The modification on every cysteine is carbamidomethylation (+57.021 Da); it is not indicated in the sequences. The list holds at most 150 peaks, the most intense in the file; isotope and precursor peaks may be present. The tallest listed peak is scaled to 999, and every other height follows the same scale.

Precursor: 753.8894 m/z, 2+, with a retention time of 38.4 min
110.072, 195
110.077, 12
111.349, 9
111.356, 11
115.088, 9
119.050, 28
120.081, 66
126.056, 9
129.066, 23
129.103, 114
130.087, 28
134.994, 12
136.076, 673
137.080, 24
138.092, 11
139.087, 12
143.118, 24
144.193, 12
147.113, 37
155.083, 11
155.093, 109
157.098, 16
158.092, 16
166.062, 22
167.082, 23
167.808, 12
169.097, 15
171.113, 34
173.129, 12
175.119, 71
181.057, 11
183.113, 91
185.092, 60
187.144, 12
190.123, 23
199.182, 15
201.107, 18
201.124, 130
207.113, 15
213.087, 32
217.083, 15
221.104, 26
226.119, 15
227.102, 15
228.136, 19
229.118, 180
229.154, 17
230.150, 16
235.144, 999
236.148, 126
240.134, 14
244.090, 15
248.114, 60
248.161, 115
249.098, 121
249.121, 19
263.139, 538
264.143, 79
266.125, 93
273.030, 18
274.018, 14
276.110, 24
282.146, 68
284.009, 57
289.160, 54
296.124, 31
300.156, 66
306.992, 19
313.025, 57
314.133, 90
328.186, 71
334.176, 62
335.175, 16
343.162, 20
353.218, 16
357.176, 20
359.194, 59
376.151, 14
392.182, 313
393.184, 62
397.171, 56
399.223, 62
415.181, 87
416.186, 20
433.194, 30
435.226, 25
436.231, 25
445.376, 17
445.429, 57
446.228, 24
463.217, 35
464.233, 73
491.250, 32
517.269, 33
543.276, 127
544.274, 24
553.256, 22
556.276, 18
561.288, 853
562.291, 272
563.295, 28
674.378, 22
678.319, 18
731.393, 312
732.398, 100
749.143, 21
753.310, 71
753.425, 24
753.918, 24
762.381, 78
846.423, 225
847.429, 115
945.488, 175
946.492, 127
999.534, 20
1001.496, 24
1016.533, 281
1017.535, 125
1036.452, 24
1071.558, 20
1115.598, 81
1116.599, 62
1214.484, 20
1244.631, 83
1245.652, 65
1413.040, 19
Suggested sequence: YVEVAVDGLPSETK [almost certain, 99%]
Molecular formula: C67H107N15O24
Monoisotopic mass: 1505.7613 Da
Precursor mass error: +1.9 ppm
Source protein: NEDD4-like E3 ubiquitin-protein ligase WWP2 (WWP2, O00308)
Position in protein: 41-54
Neutral mass: 1505.764 Da
Order not fixed by the main ion series: Y1-V2, S11-E12
Ion assignments: 235.144 -> a2, 561.288 -> y5, 136.076 -> imm(Y), 263.139 -> b2, 392.182 -> b3, 731.393 -> y7, 1016.533 -> y10, 562.291 -> y5 isotope, 846.423 -> y8, 229.118 -> VE internal, 945.488 -> y9, 201.124 -> VE-CO internal, 543.276 -> y5-H2O, 946.492 -> y9 isotope, 236.148 -> a2 isotope, 1017.535 -> y10 isotope, 847.429 -> y8 isotope, 248.161 -> y2, 129.103 -> y1-H2O, 732.398 -> y7 isotope, 314.133 -> PSE internal, 415.181 -> PSET internal, 1244.631 -> y12, 1115.598 -> y11, 264.143 -> b2 isotope, 464.233 -> y4, 328.186 -> VEV internal, 282.146 -> EVA-H2O internal, 300.156 -> EVA internal, 1116.599 -> y11 isotope, 393.184 -> b3 isotope, 399.223 -> VEVA internal, 185.092 -> PS internal, 359.194 -> y3-H2O, 147.113 -> y1, 171.113 -> VA internal, 491.250 -> b4, 296.124 -> PSE-H2O internal, 130.087 -> y1-NH3, 563.295 -> y5 2nd isotope, 143.118 -> VA-CO internal, 137.080 -> imm(Y) isotope, 544.274 -> y5-H2O isotope, 446.228 -> y4-H2O, 167.082 -> PS-H2O internal, 674.378 -> y6, 343.162 -> AVDG internal, 416.186 -> PSET internal isotope, 230.150 -> y2-H2O, 157.098 -> PS-CO internal, 217.083 -> SE internal

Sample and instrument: Biological source: Homo sapiens. The spectra were recorded with HCD fragmentation.